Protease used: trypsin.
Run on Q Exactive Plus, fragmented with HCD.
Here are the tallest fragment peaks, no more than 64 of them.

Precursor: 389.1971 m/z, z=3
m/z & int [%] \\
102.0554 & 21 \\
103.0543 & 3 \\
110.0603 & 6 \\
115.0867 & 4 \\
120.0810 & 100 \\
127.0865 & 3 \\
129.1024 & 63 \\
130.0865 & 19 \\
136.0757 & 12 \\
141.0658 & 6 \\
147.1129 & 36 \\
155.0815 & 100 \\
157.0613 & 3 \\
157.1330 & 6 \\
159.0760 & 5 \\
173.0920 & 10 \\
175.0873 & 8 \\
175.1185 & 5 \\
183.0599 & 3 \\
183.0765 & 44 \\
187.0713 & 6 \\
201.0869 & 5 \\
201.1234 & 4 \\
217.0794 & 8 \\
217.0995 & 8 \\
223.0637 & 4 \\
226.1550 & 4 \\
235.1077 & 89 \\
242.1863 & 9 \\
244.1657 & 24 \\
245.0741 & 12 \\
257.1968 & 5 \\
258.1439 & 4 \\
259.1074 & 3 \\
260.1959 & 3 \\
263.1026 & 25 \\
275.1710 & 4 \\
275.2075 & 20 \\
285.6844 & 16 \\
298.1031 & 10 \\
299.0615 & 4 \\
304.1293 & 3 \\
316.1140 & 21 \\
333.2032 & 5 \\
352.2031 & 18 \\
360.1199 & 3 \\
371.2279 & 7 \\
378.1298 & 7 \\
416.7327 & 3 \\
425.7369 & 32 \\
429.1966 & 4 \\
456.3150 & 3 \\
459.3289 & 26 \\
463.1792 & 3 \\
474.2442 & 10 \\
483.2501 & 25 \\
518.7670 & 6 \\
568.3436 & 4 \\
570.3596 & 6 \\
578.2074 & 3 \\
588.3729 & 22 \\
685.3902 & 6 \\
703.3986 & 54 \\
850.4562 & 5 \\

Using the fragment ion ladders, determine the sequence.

Given a precursor m/z of 389.1971 and a charge of 3+, the neutral mass equals 1164.569 Da.

The y ions, taken from the C-terminus, build up from water plus a proton (19.018):
y1 147.1129: +128.0951 = K
y2 275.2075: +128.0946 = K
y4 459.3289: +184.1214 = a gap (could be A + L/I, in either order)
y5 588.3729: +129.0440 = E
y6 703.3986: +115.0257 = D
The last y ion falls 462.18 short of MH+, which corresponds to an open gap

b ions, from the N-terminus, starting at a proton (1.007):
b2 201.0869: +200.0796 = a gap (could be A + E, in either order)
b3 316.1140: +115.0271 = D
b4 463.1792: +147.0652 = F
b5 578.2074: +115.0282 = D

Together the steps give [gap 200.0796]DFDE[gap 184.1214]KK, with each open stretch written as its mass.

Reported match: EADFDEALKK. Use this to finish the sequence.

The gap of 200.0796 is EA, calculated 200.080.
The gap of 184.1214 is AL, calculated 184.121.
Calculated mass 1164.566 Da; observed 1164.569 Da.

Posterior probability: 0.99
Identified fragments:
  120.0810 imm(F)
  235.1077 internal DF-CO
  129.1024 y_1-H2O
  703.3986 y_6
  183.0765 b_2-H2O
  147.1129 y_1
  425.7369 y_7^2
  459.3289 y_4
  483.2501 y_8^2
  263.1026 internal DF
  588.3729 y_5
  102.0554 a_1
  316.1140 b_3
  275.2075 y_2
  130.0865 y_1-NH3
  352.2031 y_6^2
  285.6844 y_5-H2O^2
  173.0920 a_2
  298.1031 b_3-H2O
  474.2442 y_8-H2O^2
  242.1863 internal LK
  378.1298 internal DFD
  187.0713 internal AD
  685.3902 y_6-H2O
  570.3596 y_5-H2O
  518.7670 y_9^2
  257.1968 y_2-H2O
  159.0760 internal AD-CO
  201.0869 b_2
  429.1966 internal DEAL
  416.7327 y_7-H2O^2
  578.2074 b_5
  463.1792 b_4